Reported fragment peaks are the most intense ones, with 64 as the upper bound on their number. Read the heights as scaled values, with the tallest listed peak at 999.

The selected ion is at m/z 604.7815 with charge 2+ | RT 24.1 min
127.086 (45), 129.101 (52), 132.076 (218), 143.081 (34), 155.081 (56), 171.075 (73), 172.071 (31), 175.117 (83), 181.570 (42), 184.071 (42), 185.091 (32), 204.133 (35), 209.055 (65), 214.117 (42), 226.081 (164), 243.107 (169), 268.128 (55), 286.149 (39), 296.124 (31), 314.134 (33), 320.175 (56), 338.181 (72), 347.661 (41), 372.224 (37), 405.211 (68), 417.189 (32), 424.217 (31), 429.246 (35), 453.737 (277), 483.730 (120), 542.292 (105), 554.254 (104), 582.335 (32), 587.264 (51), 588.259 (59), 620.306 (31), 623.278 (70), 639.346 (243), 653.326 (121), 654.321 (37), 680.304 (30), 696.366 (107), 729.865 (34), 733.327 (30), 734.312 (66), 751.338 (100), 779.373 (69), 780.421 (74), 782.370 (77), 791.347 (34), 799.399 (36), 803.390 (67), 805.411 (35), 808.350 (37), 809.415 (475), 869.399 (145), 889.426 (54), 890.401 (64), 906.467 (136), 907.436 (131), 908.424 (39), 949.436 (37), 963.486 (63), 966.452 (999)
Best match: NQPSEVTDRY [firm]
Molecular formula: C50H77N15O20 | Matched intensity: 35% | Bonds covered: 6 of 9 | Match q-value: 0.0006 | Measured neutral mass: 1207.548 Da
Fragment ions:
338.18 → y2
554.25 → y4
653.33 → y5
782.37 → y6
869.40 → y7
966.45 → y8
483.73 → y8(2+)
243.11 → b2
949.44 → y8-17
226.08 → b2-17
296.12 → int. PSE-18
314.13 → int. PSE

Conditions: Taxonomy: Homo sapiens. Proteins were proteolysed with chymotrypsin. The instrument was Orbitrap Eclipse, and the fragmentation method was HCD.